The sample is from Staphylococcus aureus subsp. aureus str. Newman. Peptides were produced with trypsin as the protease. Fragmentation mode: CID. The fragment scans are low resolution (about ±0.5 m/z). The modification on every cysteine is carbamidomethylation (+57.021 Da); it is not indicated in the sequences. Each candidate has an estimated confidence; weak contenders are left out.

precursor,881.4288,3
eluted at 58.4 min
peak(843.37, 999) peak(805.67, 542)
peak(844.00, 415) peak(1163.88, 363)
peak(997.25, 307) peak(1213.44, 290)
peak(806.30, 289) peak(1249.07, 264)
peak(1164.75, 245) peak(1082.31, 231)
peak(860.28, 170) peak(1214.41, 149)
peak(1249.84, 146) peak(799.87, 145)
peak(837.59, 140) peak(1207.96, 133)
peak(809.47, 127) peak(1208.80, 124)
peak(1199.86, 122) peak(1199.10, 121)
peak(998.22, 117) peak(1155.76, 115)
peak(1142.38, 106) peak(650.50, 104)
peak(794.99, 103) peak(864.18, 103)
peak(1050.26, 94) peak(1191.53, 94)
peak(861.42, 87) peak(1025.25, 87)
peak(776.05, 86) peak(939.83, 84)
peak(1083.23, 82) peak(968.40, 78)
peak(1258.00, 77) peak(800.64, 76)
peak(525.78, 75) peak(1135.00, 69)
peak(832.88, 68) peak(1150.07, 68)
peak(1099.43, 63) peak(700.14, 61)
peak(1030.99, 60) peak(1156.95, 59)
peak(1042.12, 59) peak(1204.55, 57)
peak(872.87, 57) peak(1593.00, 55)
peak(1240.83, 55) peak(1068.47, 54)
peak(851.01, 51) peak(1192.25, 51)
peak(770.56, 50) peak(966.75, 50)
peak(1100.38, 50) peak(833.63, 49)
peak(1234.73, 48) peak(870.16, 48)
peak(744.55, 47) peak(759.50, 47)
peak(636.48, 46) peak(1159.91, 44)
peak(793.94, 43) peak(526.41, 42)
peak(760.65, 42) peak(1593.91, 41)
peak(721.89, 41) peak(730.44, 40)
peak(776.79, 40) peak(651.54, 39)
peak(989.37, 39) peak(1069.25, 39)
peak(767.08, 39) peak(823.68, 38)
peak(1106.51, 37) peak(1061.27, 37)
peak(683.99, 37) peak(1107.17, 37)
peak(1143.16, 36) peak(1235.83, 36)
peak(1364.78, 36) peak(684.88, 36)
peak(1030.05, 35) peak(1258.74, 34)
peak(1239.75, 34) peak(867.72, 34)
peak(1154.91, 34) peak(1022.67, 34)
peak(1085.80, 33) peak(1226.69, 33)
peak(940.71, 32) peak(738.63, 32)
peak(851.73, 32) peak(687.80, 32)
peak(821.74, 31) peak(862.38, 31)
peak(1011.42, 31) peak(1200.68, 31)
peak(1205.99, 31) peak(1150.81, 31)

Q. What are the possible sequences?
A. DIPEEEREQLHTDREDGIYVAK - 95%

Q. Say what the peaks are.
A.
y6	650.50
y6 isotope	651.54
b19 3+	776.05
y20 3+	805.67
y21 3+	843.37
b15 2+	939.83
b16 2+	997.25
y17 2+	1030.05
b18 2+	1082.31
b19 2+	1163.88
y20 2+	1207.96
b20 2+	1213.44
b21 2+	1249.07

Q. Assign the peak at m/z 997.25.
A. The m/z 997.25 peak is b16 2+, meaning the first 16 residues (DIPEEEREQLHTDRED), charge 2+.